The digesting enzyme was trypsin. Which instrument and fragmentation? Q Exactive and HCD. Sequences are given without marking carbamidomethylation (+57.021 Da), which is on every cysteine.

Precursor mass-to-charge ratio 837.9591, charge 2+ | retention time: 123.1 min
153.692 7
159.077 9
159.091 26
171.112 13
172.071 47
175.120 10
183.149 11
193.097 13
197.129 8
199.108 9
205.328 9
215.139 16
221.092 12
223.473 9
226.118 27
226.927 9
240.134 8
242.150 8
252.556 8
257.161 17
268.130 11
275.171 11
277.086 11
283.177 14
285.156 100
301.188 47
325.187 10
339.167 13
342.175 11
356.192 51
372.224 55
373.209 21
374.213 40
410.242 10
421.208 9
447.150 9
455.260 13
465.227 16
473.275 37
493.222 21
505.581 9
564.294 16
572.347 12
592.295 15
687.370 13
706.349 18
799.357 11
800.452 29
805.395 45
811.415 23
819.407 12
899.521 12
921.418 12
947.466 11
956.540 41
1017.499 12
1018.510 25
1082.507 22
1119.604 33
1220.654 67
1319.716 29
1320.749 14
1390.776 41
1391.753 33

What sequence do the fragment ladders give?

The precursor has m/z 837.9591 and charge 2+, which gives a neutral mass of 1673.904 Da.

y ladder, read from the C-terminal end, beginning with water plus a proton (19.018):
y2 275.171: +256.153 = possibly K + Q
y3 372.224: +97.053 = P
y4 473.275: +101.051 = T
y5 572.347: +99.072 = V
y6 687.370: +115.023 = D
y7 800.452: +113.082 = L/I
y8 899.521: +99.069 = V
y9 956.540: +57.019 = G
y10 1119.604: +163.064 = Y
y11 1220.654: +101.050 = T
y12 1319.716: +99.062 = V
Remaining mass between the last y ion and MH+: 355.19 = residues left unassigned

From the N-terminus, the b series, with one proton (1.007) as its origin:
b2 172.071: +171.064 = possibly G + N
b3 285.156: +113.085 = L/I
b4 356.192: +71.036 = A
b5 455.260: +99.068 = V

Sequence with mass gaps: [171.064 Da]LAVTYGVLDVTP[256.153 Da]. Read L as L or I.

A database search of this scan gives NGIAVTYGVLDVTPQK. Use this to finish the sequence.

171.064: NG, 171.064 by calculation
256.153: QK, 256.154 by calculation
Peptide mass: 1673.899 Da (calculated).

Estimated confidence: high, 99%
Labelled peaks: int GI at 171.112, b2+ at 172.071, int YG-CO at 193.097, int TP at 199.108, int YG at 221.092, int PQ at 226.118, int GIA at 242.150, a3+ at 257.161, b3-NH3+ at 268.130, y2+ at 275.171, b3+ at 285.156, b4-NH3+ at 339.167, b4+ at 356.192, y3+ at 372.224, int VTYG at 421.208, b5+ at 455.260, y4+ at 473.275, y5+ at 572.347, y6+ at 687.370, y7+ at 800.452, y8+ at 899.521, y9+ at 956.540, y10+ at 1119.604, y11+ at 1220.654, y12+ at 1319.716